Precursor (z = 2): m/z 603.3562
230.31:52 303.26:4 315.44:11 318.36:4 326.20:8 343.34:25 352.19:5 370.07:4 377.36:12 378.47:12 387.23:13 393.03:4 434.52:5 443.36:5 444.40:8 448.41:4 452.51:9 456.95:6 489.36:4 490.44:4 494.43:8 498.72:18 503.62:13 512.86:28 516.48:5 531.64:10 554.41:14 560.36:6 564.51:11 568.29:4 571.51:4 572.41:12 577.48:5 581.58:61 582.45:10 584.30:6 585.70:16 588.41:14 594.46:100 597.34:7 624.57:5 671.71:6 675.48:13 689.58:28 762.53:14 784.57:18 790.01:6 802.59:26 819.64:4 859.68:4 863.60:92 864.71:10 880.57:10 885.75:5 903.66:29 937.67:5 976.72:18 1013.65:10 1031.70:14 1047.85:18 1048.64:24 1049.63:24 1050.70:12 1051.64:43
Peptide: [+229.1629]-LTSASLTQR [almost certain, 99%]
Modifications: a TMT 6/10/11-plex tag on the N-terminus; Elemental formula: C48[13C]4H93N14[15N]O17; Monoisotopic mass: 1204.6978 Da; Precursor mass error: +0.0 ppm; Share of listed intensity explained: 42%; Organism: Mus musculus; Order not fixed by the main ion series: A4-S5
Ions assigned: 303.26 y2 | 315.44 a1 | 343.34 b1 | 387.23 y3-NH3 | 444.40 b2 | 594.46 parent-H2O^2+ | 675.48 y6 | 689.58 b5 | 762.53 y7 | 784.57 b6-H2O | 802.59 b6 | 863.60 y8 | 864.71 y8 isotope | 885.75 b7-H2O | 903.66 b7 | 1013.65 b8-H2O | 1031.70 b8

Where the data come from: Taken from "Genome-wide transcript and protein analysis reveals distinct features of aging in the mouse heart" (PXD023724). The sample was obtained from Mus musculus. Experimental condition: strain: Diversity Outbred; material: heart; mixed in run: 10 mice of ages 6, 12 and 18 months, both sexes. Peptides were generated by digestion with trypsin. Note that the data were acquired on Orbitrap Fusion with CID fragmentation. MS2 resolution: low (0.5 m/z tolerance).